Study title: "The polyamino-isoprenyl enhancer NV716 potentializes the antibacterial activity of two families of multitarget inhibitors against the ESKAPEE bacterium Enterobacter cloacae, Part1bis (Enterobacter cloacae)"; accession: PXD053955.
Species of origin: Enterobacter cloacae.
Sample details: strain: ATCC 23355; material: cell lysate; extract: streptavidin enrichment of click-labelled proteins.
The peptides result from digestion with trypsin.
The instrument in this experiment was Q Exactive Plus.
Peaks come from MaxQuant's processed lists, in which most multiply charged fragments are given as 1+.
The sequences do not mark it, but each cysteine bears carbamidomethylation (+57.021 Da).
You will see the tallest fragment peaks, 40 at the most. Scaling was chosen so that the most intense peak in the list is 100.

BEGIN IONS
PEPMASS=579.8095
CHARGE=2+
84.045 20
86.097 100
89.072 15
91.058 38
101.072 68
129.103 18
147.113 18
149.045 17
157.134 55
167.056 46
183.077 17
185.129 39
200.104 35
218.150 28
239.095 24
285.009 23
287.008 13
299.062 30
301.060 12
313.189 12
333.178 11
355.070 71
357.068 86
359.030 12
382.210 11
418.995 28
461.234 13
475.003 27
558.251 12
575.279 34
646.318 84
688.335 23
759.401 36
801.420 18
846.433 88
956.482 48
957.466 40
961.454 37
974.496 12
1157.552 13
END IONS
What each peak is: 147.113 (y_1 +K); 218.150 (y_2 +A); 333.178 (y_3 +D); 461.234 (y_4 +Q); 575.279 (y_5 +N); 646.318 (y_6 +A); 759.401 (y_7 +L); 846.433 (y_8 +S); 974.496 (y_9 +Q); 185.129 (b_2 +LA); 313.189 (b_3 +Q); 129.103 (y_1-H2O); 558.251 (y_5-NH3); 956.482 (y_9-H2O); 957.466 (y_9-NH3); 382.210 (b_4-H2O); 157.134 (a_2); 200.104 (internal AQ); 84.045 (Q-NH3 immonium); 86.097 (L/I immonium); 101.072 (Q immonium)
Proposed peptides:
- LAQSLANQDAK, 0.99
Elemental formula: C48H83N15O18 | Intensity explained: 59% | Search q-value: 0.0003 | Taxon: Enterobacter cloacae | Precursor neutral mass: 1157.604 Da